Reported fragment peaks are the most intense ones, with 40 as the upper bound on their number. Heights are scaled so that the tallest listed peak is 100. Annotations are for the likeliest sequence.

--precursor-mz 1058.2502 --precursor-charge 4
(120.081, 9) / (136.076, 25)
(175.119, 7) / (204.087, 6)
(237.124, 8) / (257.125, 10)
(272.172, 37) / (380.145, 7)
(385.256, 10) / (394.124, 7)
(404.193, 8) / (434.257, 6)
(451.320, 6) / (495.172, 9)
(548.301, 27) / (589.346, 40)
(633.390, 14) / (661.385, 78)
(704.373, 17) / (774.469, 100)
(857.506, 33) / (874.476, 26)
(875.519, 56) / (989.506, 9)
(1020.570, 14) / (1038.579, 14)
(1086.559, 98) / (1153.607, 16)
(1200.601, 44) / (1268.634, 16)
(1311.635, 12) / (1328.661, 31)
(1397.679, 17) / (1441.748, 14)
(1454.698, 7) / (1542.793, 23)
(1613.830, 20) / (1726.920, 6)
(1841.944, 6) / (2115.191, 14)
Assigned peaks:
120.081 F immonium
136.076 Y immonium
175.119 y1
272.172 y2
380.145 int TYD
385.256 y3
394.124 int YDD
434.257 b1
495.172 int TYDD
548.301 b2
589.346 y5
633.390 a3
661.385 b3
774.469 b4
857.506 b5-H2O
875.519 b5
1020.570 b6-H2O
1038.579 b6
1153.607 b7
1268.634 b8
1397.679 b9
1454.698 b10
First choice: (+304.21)-ENIITYDDEGGGEEDTEAFDIATLQNPDGINGFIPR
How sure: fairly confident
Molecular formula: C177[13C]7H278N44[15N]2O68
Theoretical neutral mass: 4228.9885 Da
Precursor error: -4.0 ppm
Intensity explained: 60%
Backbone bonds with an ion: 14 of 35
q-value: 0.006
Protein match: Cadherin 11 (Cdh11, F1MAH6)

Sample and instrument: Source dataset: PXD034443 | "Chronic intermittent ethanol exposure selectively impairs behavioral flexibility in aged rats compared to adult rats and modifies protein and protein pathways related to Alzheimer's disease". Sample species: Rattus norvegicus. Sample details: material: hippocampus; time: young adult (8 weeks old at start); tmt mix: ethanol gavage and water gavage rats; fraction: 10. Cleaved with trypsin. For these measurements the instrument was Q Exactive HF.